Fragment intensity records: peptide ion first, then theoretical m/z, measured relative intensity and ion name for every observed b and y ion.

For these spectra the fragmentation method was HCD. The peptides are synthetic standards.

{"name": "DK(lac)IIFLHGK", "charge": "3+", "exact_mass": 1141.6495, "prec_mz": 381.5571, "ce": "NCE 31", "peaks": [[147.113,0.05,"y1"],[171.100,0.11,"y3(2+)"],[204.134,0.28,"y2"],[227.642,0.07,"y4(2+)"],[301.176,0.14,"y5(2+)"],[316.150,0.59,"b2"],[341.193,0.77,"y3"],[357.719,0.23,"y6(2+)"],[414.261,0.08,"y7(2+)"],[429.234,0.33,"b3"],[454.277,0.45,"y4"],[514.319,0.04,"y8(2+)"],[542.318,0.10,"b4"],[601.346,1.00,"y5"],[689.387,0.03,"b5"],[714.430,0.29,"y6"]]}

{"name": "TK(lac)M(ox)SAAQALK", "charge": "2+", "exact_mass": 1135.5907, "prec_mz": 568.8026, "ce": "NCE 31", "peaks": [[147.113,0.55,"y1"],[260.197,0.12,"y2"],[301.187,0.03,"y6(2+)"],[302.171,0.95,"b2"],[331.234,0.12,"y3"],[339.660,0.05,"b6(2+)"],[449.206,0.17,"b3"],[459.293,0.11,"y4"],[518.279,0.03,"y9(2+)"],[530.330,0.14,"y5"],[601.367,0.14,"y6"],[688.399,0.55,"y7"],[806.371,0.09,"b7"],[835.434,1.00,"y8"]]}

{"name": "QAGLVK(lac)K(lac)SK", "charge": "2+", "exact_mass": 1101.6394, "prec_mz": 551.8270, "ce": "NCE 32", "peaks": [[147.113,0.24,"y1"],[200.103,0.11,"b2"],[234.145,1.00,"y2"],[257.124,0.07,"b3"],[317.692,0.01,"y4(2+)"],[367.226,0.10,"y5(2+)"],[370.208,0.06,"b4"],[423.768,0.04,"y6(2+)"],[434.261,0.25,"y3"],[435.258,0.04,"b7(2+)"],[469.277,0.01,"b5"],[634.377,0.54,"y4"],[669.393,0.01,"b6"],[733.445,0.48,"y5"],[846.529,0.01,"y6"],[869.509,0.01,"b7"],[903.551,0.28,"y7"],[956.541,0.01,"b8"],[974.588,0.04,"y8"]]}

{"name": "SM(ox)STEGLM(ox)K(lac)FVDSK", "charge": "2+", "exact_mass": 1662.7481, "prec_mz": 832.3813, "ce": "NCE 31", "peaks": [[147.113,0.36,"y1"],[234.145,0.76,"y2"],[235.075,1.00,"b2"],[322.107,0.24,"b3"],[349.172,0.46,"y3"],[423.154,0.05,"b4"],[448.240,0.28,"y4"],[528.276,0.06,"y8(2+)"],[535.231,0.03,"b9(2+)"],[552.197,0.01,"b5"],[556.786,0.03,"y9(2+)"],[595.309,0.46,"y5"],[609.218,0.03,"b6"],[621.308,0.02,"y10(2+)"],[658.299,0.05,"b11(2+)"],[722.303,0.03,"b7"],[795.425,0.13,"y6"],[869.338,0.01,"b8"],[942.460,0.09,"y7"],[1055.544,0.06,"y8"],[1112.566,0.36,"y9"],[1241.608,0.19,"y10"],[1342.656,0.09,"y11"],[1429.688,0.18,"y12"]]}

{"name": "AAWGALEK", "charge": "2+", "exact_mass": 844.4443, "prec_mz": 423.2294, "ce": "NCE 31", "peaks": [[143.081,0.53,"b2"],[147.113,1.00,"y1"],[276.155,0.54,"y2"],[329.161,0.02,"b3"],[352.192,0.10,"y6(2+)"],[386.182,0.03,"b4"],[387.711,0.02,"y7(2+)"],[389.239,0.10,"y3"],[457.219,0.01,"b5"],[460.277,0.10,"y4"],[517.298,0.82,"y5"],[570.303,0.01,"b6"],[699.346,0.01,"b7"],[703.377,0.80,"y6"],[774.414,0.11,"y7"]]}

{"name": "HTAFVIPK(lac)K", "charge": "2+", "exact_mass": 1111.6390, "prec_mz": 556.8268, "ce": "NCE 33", "peaks": [[147.113,0.13,"y1"],[239.114,0.32,"b2"],[310.151,0.04,"b3"],[347.229,0.14,"y2"],[444.282,1.00,"y3"],[457.219,0.07,"b4"],[556.288,0.20,"b5"],[557.366,0.14,"y4"],[656.434,0.02,"y5"],[669.372,0.18,"b6"],[766.425,0.01,"b7"],[803.503,0.04,"y6"],[874.540,0.12,"y7"],[966.541,0.02,"b8"],[975.587,0.08,"y8"]]}

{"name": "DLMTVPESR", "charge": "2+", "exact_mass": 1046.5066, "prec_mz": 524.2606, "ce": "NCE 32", "peaks": [[175.119,0.57,"y1"],[229.118,0.60,"b2"],[244.627,0.02,"y4(2+)"],[262.151,0.31,"y2"],[360.159,0.35,"b3"],[410.205,0.04,"y7(2+)"],[461.206,0.05,"b4"],[488.246,1.00,"y4"],[560.275,0.01,"b5"],[587.315,0.28,"y5"],[688.362,0.70,"y6"],[786.370,0.09,"b7"],[819.403,0.45,"y7"],[873.402,0.08,"b8"]]}